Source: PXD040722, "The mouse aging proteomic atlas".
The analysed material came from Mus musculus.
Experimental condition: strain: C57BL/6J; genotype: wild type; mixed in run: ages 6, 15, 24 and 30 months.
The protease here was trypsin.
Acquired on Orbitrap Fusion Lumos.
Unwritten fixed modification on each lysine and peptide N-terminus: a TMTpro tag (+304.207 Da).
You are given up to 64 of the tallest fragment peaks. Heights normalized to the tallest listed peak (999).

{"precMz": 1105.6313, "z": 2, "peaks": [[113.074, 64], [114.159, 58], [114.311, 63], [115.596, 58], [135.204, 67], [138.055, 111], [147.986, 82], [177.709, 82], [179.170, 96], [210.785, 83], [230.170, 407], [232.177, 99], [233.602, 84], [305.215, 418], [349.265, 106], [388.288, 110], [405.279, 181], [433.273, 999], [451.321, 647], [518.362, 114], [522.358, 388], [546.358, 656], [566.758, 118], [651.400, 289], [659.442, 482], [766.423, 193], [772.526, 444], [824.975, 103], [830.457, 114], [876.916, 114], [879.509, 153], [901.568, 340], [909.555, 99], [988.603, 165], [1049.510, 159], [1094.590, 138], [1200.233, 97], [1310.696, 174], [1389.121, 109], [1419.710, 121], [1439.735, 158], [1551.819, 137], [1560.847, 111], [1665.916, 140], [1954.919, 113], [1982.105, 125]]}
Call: QLLLESQSQLDEAK
Posterior probability: 99%
Could also be: -
Modifications: only the fixed ones
Elemental formula: C84[13C]14H166N20[15N]4O32
Theoretical neutral mass: 2209.2451 Da
Mass error: +1.3 ppm
Explained intensity: 61%
Residues the ladder does not order: Q7-Q9
Peak assignments: 305.215 whole tag | 405.279 a1 | 433.273 b1 | 451.321 y1 | 518.362 a2 | 522.358 y2 | 546.358 b2 | 651.400 y3 | 659.442 b3 | 766.423 y4 | 772.526 b4 | 879.509 y5 | 901.568 b5 | 988.603 b6 | 1551.819 y11